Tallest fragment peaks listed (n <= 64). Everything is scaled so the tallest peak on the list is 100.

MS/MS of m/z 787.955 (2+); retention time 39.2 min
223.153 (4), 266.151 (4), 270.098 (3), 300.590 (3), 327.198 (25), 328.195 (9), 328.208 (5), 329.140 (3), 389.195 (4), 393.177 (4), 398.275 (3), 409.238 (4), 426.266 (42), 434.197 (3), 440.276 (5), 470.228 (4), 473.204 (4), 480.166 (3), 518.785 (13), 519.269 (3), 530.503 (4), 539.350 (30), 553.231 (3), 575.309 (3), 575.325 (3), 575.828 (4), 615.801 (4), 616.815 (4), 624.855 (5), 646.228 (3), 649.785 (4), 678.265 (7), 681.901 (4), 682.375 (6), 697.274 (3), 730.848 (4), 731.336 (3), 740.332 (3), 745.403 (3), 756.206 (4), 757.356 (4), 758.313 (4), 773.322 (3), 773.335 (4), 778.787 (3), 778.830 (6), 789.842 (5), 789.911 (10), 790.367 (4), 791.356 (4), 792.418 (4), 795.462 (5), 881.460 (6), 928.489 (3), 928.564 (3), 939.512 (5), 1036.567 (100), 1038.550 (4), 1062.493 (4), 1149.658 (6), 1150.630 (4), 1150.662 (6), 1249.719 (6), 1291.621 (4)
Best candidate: NVIVIPGSITPSHIK
Posterior probability: 0.90
Modified residues: none
Chemical formula: C72H123N19O20
Monoisotopic mass: 1573.9192 Da
Share of listed intensity explained: 55%
Cleavages seen: 6 of 14
Residues the ladder does not order: N1-I3, G7-S8, T10-K15
Ions assigned:
327.198: b3
409.238: b4-NH3
426.266: b4
518.785: y10(2+)
539.350: b5
575.325: y11(2+)
575.828: y11(2+)+i
624.855: y12(2+)
682.375: y6
795.462: y7
939.512: y9
1036.567: y10
1149.658: y11
1150.662: y11+i

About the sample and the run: The sample: organism: Macaca fascicularis; material: sperm. The protein sample was treated with trypsin for digestion. Source instrument: timsTOF Pro.